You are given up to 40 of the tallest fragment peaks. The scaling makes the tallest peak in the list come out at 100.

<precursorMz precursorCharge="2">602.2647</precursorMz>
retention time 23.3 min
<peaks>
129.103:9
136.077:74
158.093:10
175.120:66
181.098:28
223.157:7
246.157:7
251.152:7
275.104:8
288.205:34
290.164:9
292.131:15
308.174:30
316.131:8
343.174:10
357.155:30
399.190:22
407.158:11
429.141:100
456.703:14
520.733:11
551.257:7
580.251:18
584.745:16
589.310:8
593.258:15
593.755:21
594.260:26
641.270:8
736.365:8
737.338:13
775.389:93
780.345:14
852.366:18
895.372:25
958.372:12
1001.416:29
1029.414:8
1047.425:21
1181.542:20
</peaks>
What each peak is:
175.12 y(1) +R
246.16 y(2) +A
589.31 y(6)
775.39 y(7) +W
456.70 y(8)^2 +D(na)
520.73 y(9)^2 +Q
292.13 b(2) +YQ
429.14 b(3) +D(na)
958.37 b(8)
1029.41 b(9) +A
158.09 y(1)-NH3
343.17 y(3)-NH3
895.37 y(8)-NH3
275.10 b(2)-NH3
1001.42 a(9)
593.26 parent-H2O^2
593.76 parent-NH3^2
136.08 immonium Y
594.26 parent-NH3^2 13C
Interpretation: YQDWGATNAR with a sodium ion in place of a proton (+21.982 Da); the site is not settled
Posterior probability: 0.90
Source protein: Gamma-crystallin D (CRYGD, P07320)
Position in protein: 154-163
Observed mass: 1202.515 Da

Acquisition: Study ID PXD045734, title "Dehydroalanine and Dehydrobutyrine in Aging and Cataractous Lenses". Origin (species): Homo sapiens. Recorded for this sample: material: lens fiber cells; extract: urea-insoluble fraction. The proteins were cleaved with trypsin. Peptides were fragmented with HCD and the spectra were recorded on Q Exactive.